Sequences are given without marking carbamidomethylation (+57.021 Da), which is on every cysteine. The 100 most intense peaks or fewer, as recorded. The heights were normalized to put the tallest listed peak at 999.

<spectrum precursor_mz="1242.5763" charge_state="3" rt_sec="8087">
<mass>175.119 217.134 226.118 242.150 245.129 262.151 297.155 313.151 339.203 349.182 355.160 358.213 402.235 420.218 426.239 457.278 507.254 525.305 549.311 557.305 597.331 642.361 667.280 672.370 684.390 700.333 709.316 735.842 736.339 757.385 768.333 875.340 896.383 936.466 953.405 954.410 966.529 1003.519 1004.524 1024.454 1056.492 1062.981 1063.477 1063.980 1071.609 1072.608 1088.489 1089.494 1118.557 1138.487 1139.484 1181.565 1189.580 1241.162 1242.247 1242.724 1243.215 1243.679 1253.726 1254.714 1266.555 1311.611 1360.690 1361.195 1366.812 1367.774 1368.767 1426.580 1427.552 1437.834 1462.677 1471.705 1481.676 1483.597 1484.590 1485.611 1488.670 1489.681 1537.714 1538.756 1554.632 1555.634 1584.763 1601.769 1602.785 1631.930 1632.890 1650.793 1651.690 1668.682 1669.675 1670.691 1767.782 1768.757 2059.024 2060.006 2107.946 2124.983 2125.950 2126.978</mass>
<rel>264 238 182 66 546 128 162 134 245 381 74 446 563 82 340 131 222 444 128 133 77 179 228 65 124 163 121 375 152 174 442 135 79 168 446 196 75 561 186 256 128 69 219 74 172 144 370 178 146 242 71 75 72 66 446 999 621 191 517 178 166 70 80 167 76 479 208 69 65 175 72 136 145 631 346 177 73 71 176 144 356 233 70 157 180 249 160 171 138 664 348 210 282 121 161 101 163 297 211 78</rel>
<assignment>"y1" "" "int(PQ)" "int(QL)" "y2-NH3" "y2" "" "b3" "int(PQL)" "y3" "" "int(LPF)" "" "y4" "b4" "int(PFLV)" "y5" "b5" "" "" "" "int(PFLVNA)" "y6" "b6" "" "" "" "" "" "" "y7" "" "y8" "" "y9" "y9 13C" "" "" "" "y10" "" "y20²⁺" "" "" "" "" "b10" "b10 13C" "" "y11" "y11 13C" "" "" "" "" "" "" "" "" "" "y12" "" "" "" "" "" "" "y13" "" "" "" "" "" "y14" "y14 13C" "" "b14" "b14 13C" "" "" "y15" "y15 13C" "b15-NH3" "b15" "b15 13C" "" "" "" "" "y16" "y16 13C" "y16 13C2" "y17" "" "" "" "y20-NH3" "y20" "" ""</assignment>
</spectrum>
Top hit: SPQLVFDDADLDTALPFLVNAGCQNAGQTCSASSR (almost certain)
Modified residues: only the fixed ones
Mass error: -0.7 ppm
Matched intensity: 49%
Bonds covered: 24 of 34
Source protein: Aldehyde dehydrogenase family protein (SPO0097, Q5LWQ0)
Location: 259-293
Measured neutral mass: 3724.707 Da
Order not fixed by the main ion series: S1-Q3, D7-D10, L11-A14, P16-L18
Another precursor seems to contribute: LINDLVALGHALPGLTAAQLDVIR, charge 2, m/z 1242.22; its peaks: 1253.726 [y12]; 1366.812 [y13]; 1437.834 [y14]; 1631.930 [y16]

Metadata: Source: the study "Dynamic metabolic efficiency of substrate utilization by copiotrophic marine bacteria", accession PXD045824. The study covers Alteromonas macleodii and Ruegeria pomeroyi DSS-3. Sample details: strain: DSS-3; material: cells; medium: glucose + acetate. Peptides were generated by digestion with trypsin. MS/MS acquired on Orbitrap Fusion.